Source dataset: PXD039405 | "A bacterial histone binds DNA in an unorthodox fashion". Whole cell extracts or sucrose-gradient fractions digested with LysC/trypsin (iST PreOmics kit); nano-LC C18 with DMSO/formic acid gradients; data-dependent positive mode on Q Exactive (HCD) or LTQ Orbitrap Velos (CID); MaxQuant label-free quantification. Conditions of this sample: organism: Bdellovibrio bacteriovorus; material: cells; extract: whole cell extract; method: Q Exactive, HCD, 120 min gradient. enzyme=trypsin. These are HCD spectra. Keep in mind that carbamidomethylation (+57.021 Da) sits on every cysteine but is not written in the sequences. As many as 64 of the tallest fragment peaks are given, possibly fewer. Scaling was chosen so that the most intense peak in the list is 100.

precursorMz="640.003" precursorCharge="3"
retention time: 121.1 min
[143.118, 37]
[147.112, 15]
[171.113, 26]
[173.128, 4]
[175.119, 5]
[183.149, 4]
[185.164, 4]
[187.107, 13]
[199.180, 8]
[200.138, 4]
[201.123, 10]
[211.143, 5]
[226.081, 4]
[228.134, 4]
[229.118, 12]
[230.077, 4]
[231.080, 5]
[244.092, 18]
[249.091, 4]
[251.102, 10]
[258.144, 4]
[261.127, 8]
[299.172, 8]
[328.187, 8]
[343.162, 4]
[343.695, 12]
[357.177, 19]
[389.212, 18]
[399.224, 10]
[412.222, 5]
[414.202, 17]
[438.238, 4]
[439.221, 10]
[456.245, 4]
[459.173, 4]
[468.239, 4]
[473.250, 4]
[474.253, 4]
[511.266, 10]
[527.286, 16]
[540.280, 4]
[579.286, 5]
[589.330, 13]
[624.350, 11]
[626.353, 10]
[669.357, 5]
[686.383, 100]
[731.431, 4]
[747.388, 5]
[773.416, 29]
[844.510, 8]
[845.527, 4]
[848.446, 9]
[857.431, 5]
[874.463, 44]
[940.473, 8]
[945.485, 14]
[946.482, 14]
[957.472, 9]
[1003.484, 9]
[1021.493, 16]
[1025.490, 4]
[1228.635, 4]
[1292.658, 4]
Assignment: AVQDLVASLM(+15.99)TSPSINGAK
Assignment confidence: high
Also possible: nothing close
Chemical formula: C81H140N22O29S; Explained intensity: 72%; Bond coverage: 12 of 18; Source protein: Penicillin-binding protein activator LpoB (B9G79_17215, A0A1Z3NCI4); Position in protein: 51-69
Marked peaks:
147.112  y1
389.212  y4
589.330  y6
686.383  y7
343.695  y7^2
773.416  y8
874.463  y9
1021.493  y10
1292.658  y13
171.113  b2
299.172  b3
414.202  b4
527.286  b5
626.353  b6
200.138  y2-H2O
201.123  y2-NH3
258.144  y3-NH3
669.357  y7-NH3
857.431  y9-NH3
1003.484  y10-H2O
143.118  a2
228.134  internal VQ
229.118  internal DL
231.080  internal M(+15.99)T-H2O
244.092  internal QD
249.091  internal M(+15.99)T
261.127  internal LM(+15.99)
328.187  internal DLV
343.162  internal VQD
357.177  internal QDL
399.224  internal DLVA
412.222  internal PSIN
456.245  internal VQDL
540.280  internal PSINGA